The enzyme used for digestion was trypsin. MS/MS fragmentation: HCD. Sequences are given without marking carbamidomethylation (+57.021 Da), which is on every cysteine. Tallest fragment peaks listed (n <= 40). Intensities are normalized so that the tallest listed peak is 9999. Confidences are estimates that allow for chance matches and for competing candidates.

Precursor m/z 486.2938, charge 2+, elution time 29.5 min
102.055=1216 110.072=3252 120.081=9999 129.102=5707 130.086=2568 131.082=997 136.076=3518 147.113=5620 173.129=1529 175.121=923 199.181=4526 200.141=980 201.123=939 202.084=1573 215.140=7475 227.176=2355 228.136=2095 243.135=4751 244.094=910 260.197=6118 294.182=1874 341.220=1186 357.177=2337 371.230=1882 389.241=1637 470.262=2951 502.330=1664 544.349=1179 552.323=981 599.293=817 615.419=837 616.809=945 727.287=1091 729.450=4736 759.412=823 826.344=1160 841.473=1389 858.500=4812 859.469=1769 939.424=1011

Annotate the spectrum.
E immonium: 102.055
y1-H2O: 129.102
y1-NH3: 130.086
y1: 147.113
internal LI-CO: 199.181
internal NL-CO: 200.141
a2: 215.140
internal LI: 227.176
internal NL: 228.136
b2: 243.135
internal EN: 244.094
y2: 260.197
internal NLI: 341.220
b3: 357.177
y3-H2O: 371.230
y3: 389.241
b4: 470.262
y4: 502.330
y5: 615.419
y6: 729.450
y7-NH3: 841.473
y7: 858.500

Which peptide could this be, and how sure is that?
IENLIEIK (almost certain, 99%)

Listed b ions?
b2, b3 and b4.

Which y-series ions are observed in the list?
y1, y2, y3, y4, y5, y6 and y7.

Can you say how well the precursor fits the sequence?
The calculated m/z equals 486.2922; accordingly, the error equals +3.2 ppm.